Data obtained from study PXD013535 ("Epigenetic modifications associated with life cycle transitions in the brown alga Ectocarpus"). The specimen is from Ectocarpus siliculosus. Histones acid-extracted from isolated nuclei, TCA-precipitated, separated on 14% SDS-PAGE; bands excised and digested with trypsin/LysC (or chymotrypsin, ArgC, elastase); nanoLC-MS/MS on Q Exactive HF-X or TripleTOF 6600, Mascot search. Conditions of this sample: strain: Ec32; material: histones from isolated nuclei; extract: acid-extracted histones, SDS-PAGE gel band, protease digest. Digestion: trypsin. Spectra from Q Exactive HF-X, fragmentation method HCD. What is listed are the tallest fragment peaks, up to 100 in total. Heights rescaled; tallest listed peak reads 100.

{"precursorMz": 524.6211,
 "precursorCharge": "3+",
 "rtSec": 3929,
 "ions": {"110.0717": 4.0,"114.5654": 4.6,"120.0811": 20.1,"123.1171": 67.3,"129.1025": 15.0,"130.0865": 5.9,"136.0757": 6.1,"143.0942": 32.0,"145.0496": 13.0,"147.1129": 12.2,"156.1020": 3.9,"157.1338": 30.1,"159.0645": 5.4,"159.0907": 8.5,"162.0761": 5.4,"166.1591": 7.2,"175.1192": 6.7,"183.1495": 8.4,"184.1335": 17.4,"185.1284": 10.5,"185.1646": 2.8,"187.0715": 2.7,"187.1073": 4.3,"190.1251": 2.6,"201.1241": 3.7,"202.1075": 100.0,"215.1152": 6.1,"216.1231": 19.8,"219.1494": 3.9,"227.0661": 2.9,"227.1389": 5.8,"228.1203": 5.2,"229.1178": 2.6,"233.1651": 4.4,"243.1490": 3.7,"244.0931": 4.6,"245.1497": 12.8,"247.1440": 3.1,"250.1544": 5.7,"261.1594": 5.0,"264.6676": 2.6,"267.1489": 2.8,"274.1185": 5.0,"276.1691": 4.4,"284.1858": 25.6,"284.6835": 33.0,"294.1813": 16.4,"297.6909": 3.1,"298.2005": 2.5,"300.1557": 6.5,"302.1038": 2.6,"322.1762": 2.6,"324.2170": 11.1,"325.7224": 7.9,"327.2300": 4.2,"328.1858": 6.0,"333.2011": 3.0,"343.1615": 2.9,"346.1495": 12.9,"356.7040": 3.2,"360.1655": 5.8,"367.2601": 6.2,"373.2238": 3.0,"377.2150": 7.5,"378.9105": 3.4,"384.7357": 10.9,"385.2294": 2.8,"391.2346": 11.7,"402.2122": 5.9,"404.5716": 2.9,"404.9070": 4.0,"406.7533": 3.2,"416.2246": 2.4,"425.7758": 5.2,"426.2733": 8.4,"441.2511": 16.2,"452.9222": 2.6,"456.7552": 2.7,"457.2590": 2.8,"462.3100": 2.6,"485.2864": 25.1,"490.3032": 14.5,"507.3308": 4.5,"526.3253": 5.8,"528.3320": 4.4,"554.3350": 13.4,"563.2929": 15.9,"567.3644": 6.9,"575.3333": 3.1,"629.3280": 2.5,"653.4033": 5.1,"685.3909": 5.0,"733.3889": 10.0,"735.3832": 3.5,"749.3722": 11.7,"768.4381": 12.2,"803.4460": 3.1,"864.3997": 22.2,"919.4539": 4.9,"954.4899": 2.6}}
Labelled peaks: 147.1129 y1 +K | 294.1813 y2 +F | 441.2511 y3 +F | 554.3350 y4 +I | 653.4033 y5 +V | 954.4899 y8 +DAD | 391.2346 b3 +KYV | 490.3032 b4 +V | 733.3889 b6 +QD | 919.4539 b8 +AD | 129.1025 y1-H2O | 130.0865 y1-NH3 | 373.2238 b3-H2O | 462.3100 a4 | 120.0811 imm(F) | 136.0757 imm(Y)
Call: KYVVQDADVIFFK, secure, 99%
Modifications: none
Molecular formula: C76H114N16O20
Calculated mass: 1570.8395 Da
Matched intensity: 17%
Bond coverage: 9 of 12
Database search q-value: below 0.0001
Measured neutral mass: 1570.841 Da
Residues whose order the peaks leave open: K1-V3, A7-D8
Probable co-eluting peptide: ALDWWTTR (2+, m/z 524.76): 175.1192 y1 | 185.1284 b2 | 276.1691 y2 | 300.1557 b3 | 377.2150 y3 | 563.2929 y4 | 749.3722 y5 | 864.3997 y6